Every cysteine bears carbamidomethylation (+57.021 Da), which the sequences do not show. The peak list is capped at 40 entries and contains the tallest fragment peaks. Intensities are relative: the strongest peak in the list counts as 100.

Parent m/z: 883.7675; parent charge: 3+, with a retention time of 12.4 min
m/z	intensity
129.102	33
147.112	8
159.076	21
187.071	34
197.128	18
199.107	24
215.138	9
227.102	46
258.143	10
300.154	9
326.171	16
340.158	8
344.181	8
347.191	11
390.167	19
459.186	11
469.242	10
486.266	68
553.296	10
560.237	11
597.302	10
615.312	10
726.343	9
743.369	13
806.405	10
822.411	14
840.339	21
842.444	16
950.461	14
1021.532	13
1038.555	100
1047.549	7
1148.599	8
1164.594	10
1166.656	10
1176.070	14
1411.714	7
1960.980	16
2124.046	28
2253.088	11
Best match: DALPEYSTFDVNMKPVVQEPNQK [firm]
PTMs: none
Calculated mass: 2648.2792 Da
Mass error: +0.5 ppm
Bonds covered: 12 of 22
Observed mass: 2648.281 Da
Peak labels:
  129.102 y1-H2O
  147.112 y1
  159.076 a2
  187.071 b2
  197.128 PV internal
  199.107 PE-CO internal
  227.102 PE internal
  258.143 y2-NH3
  300.154 b3
  390.167 PEY internal
  469.242 y4-NH3
  486.266 y4
  553.296 PVVQE internal
  597.302 y5-H2O
  615.312 y5
  726.343 y6-NH3
  743.369 y6
  842.444 y7
  1021.532 y9-NH3
  1038.555 y9
  1166.656 y10
  1960.980 y17
  2124.046 y18
  2253.088 y19

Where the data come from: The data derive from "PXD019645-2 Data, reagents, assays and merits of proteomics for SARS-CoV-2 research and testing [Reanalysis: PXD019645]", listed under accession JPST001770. The digest was prepared with trypsin. Instrument of acquisition: Orbitrap Fusion Lumos.